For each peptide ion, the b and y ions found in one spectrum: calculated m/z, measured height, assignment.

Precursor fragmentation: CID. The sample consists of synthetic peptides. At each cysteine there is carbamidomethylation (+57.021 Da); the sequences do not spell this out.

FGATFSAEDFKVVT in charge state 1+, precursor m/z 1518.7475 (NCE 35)
* 1399.689 / 1000 (b13)
* 1300.621 / 766 (b12)
* 1201.552 / 168 (b11)
* 926.389 / 138 (b9)
* 1073.457 / 91 (b10)
* 908.472 / 73 (y8)
* 1371.679 / 36 (y13)
* 593.366 / 24 (y5)
* 811.362 / 24 (b8)
* 995.504 / 15 (y9)
* 708.393 / 14 (y6)
* 1243.620 / 14 (y11)
* 1314.658 / 13 (y12)
* 837.435 / 12 (y7)
* 1142.573 / 11 (y10)
* 682.320 / 8 (b7)
* 524.250 / 5 (b5)
* 611.282 / 4 (b6)
* 446.297 / 3 (y4)

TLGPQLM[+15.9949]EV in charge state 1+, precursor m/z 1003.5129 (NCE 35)
* 789.381 / 1000 (y7)
* 732.360 / 341 (y6)
* 886.434 / 259 (b8)
* 757.391 / 133 (b7)
* 610.356 / 117 (b6)
* 507.248 / 55 (y4)
* 497.272 / 33 (b5)
* 394.164 / 30 (y3)
* 902.465 / 21 (y8)
* 635.307 / 12 (y5)
* 369.213 / 1 (b4)

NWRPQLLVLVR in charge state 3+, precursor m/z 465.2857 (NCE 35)
* 547.364 / 1000 (y9(2+))
* 486.340 / 553 (y4)
* 454.759 / 502 (b7(2+))
* 387.271 / 497 (y3)
* 504.293 / 296 (b8(2+))
* 640.404 / 278 (y10(2+))
* 398.217 / 224 (b6(2+))
* 599.424 / 176 (y5)
* 301.130 / 139 (b2)
* 274.187 / 119 (y2)
* 795.426 / 110 (b6)
* 243.674 / 89 (y4(2+))
* 560.835 / 75 (b9(2+))
* 300.216 / 74 (y5(2+))
* 712.508 / 72 (y6)
* 341.675 / 60 (b5(2+))
* 682.342 / 39 (b5)
* 356.758 / 39 (y6(2+))
* 175.119 / 35 (y1)
* 610.369 / 32 (b10(2+))
* 554.283 / 29 (b4)
* 908.510 / 21 (b7)
* 469.313 / 18 (y8(2+))
* 229.119 / 13 (b3(2+))
* 277.645 / 6 (b4(2+))
* 1007.578 / 5 (b8)
* 194.139 / 3 (y3(2+))
* 840.567 / 3 (y7)
* 937.619 / 3 (y8)

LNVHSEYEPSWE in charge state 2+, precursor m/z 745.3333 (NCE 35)
* 972.442 / 1000 (b8)
* 518.225 / 738 (y4)
* 671.807 / 672 (b11(2+))
* 843.400 / 129 (b7)
* 1156.527 / 120 (b10)
* 334.140 / 96 (y2)
* 647.267 / 70 (y5)
* 680.336 / 57 (b6)
* 1069.495 / 27 (b9)
* 464.262 / 24 (b4)
* 810.330 / 24 (y6)
* 1342.606 / 23 (b11)
* 1026.405 / 23 (y8)
* 421.172 / 18 (y3)
* 535.251 / 12 (b9(2+))
* 551.294 / 12 (b5)
* 578.767 / 9 (b10(2+))
* 688.791 / 8 (y11(2+))
* 1262.532 / 8 (y10)
* 631.770 / 8 (y10(2+))
* 1163.464 / 8 (y9)
* 939.373 / 7 (y7)
* 422.203 / 3 (b7(2+))
* 327.203 / 3 (b3)
* 228.134 / 3 (b2)
* 582.236 / 2 (y9(2+))
* 1376.575 / 1 (y11)

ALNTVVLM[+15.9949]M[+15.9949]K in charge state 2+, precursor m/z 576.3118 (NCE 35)
* 653.336 / 1000 (y5)
* 499.287 / 366 (b5)
* 441.184 / 303 (y3)
* 554.268 / 292 (y4)
* 484.251 / 145 (y8(2+))
* 752.404 / 141 (y6)
* 598.356 / 122 (b6)
* 711.440 / 112 (b7)
* 853.452 / 94 (y7)
* 967.495 / 87 (y8)
* 400.219 / 65 (b4)
* 294.148 / 38 (y2)
* 299.171 / 34 (b3)
* 858.475 / 22 (b8)
* 1005.511 / 21 (b9)
* 185.128 / 15 (b2)
* 540.793 / 12 (y9(2+))
* 427.230 / 2 (y7(2+))
* 1080.579 / 1 (y9)

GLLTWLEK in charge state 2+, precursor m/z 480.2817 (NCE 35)
* 676.366 / 1000 (y5)
* 789.451 / 837 (y6)
* 575.319 / 811 (y4)
* 395.229 / 801 (y6(2+))
* 451.771 / 765 (y7(2+))
* 813.451 / 561 (b7)
* 385.245 / 421 (b4)
* 284.197 / 381 (b3)
* 389.239 / 355 (y3)
* 171.113 / 207 (b2)
* 571.324 / 195 (b5)
* 147.113 / 175 (y1)
* 684.408 / 133 (b6)
* 276.155 / 125 (y2)
* 288.163 / 74 (y4(2+))
* 902.535 / 12 (y7)

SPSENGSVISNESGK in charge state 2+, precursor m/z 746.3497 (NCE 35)
* 621.284 / 1000 (y6)
* 734.368 / 737 (y7)
* 977.490 / 472 (y10)
* 1091.533 / 459 (y11)
* 833.436 / 323 (y8)
* 702.834 / 244 (y14(2+))
* 871.416 / 242 (b9)
* 920.468 / 234 (y9)
* 534.252 / 172 (y5)
* 1307.607 / 151 (y13)
* 654.307 / 149 (y13(2+))
* 1220.575 / 123 (y12)
* 291.166 / 120 (y3)
* 515.210 / 115 (b5)
* 401.167 / 82 (b4)
* 1201.533 / 72 (b12)
* 420.209 / 69 (y4)
* 572.231 / 66 (b6)
* 758.332 / 57 (b8)
* 1072.491 / 36 (b11)
* 1288.565 / 31 (b13)
* 958.448 / 28 (b10)
* 659.263 / 27 (b7)
* 546.270 / 25 (y11(2+))
* 272.124 / 22 (b3)
* 610.791 / 16 (y12(2+))
* 1345.587 / 14 (b14)
* 489.249 / 7 (y10(2+))
* 417.222 / 2 (y8(2+))
* 1404.660 / 1 (y14)
* 460.738 / 1 (y9(2+))

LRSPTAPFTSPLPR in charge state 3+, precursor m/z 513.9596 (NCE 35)
* 482.309 / 1000 (y4)
* 670.388 / 949 (y6)
* 529.785 / 943 (b10(2+))
* 457.758 / 816 (y8(2+))
* 486.269 / 741 (b9(2+))
* 626.362 / 711 (b6)
* 569.341 / 401 (y5)
* 435.745 / 354 (b8(2+))
* 493.277 / 228 (y9(2+))
* 713.894 / 220 (y13(2+))
* 241.658 / 186 (y4(2+))
* 362.211 / 147 (b7(2+))
* 870.483 / 122 (b8)
* 634.854 / 118 (b12(2+))
* 285.174 / 111 (y5(2+))
* 335.698 / 100 (y6(2+))
* 454.277 / 98 (b4)
* 385.256 / 82 (y3)
* 971.531 / 72 (b9)
* 272.172 / 66 (y2)
* 1058.563 / 57 (b10)
* 635.843 / 56 (y12(2+))
* 592.327 / 52 (y11(2+))
* 175.119 / 51 (y1)
* 313.685 / 47 (b6(2+))
* 357.224 / 44 (b3)
* 817.457 / 42 (y7)
* 683.380 / 40 (b13(2+))
* 914.509 / 35 (y8)
* 578.311 / 33 (b11(2+))
* 555.325 / 30 (b5)
* 409.232 / 26 (y7(2+))
* 270.192 / 15 (b2)
* 193.132 / 13 (y3(2+))
* 543.801 / 3 (y10(2+))
* 179.116 / 2 (b3(2+))
* 278.166 / 2 (b5(2+))